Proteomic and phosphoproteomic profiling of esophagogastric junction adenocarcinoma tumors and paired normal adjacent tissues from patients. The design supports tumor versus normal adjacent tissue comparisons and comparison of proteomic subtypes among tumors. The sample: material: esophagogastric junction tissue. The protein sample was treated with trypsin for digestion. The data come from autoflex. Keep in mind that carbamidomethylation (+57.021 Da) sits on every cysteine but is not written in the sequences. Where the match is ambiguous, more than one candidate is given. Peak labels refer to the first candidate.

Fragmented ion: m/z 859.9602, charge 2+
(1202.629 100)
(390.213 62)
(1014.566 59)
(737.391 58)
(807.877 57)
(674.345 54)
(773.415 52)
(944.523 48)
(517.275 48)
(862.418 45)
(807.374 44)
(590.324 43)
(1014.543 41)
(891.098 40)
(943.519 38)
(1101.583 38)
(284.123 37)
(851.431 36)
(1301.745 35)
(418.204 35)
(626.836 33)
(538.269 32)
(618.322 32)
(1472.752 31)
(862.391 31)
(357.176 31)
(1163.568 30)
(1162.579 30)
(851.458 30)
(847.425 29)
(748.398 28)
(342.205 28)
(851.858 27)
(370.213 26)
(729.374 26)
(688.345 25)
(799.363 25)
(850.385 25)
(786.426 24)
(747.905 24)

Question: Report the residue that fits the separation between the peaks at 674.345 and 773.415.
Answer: The interval measures 99.070 and matches valine (V), residue mass 99.068.

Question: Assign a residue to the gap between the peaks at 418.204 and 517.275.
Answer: It works out to 99.071, which fits valine (V) (residue mass 99.068).

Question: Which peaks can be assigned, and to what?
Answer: 674.345 (y5), 773.415 (y6 +V), 943.519 (y8 +GL), 1014.566 (y9 +A), 1101.583 (y10 +S), 1202.629 (y11 +T), 1472.752 (y15), 786.426 (y16^2+ +V), 418.204 (b5), 517.275 (b6 +V), 618.322 (b7 +T), 390.213 (a5), 590.324 (a7), 851.431 (precursor-NH3^2+), 357.176 (int VQE)

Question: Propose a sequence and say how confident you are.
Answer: FVGGGVTSAGLVQEEIR (prob. 0.99)

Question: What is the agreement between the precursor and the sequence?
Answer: The error is +3.5 ppm, given a calculated m/z of 859.9572.

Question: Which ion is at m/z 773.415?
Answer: At m/z 773.415 the ion is y6, which denotes the last 6 residues (VQEEIR), charge 1+.

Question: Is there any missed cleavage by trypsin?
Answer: No missed cleavages.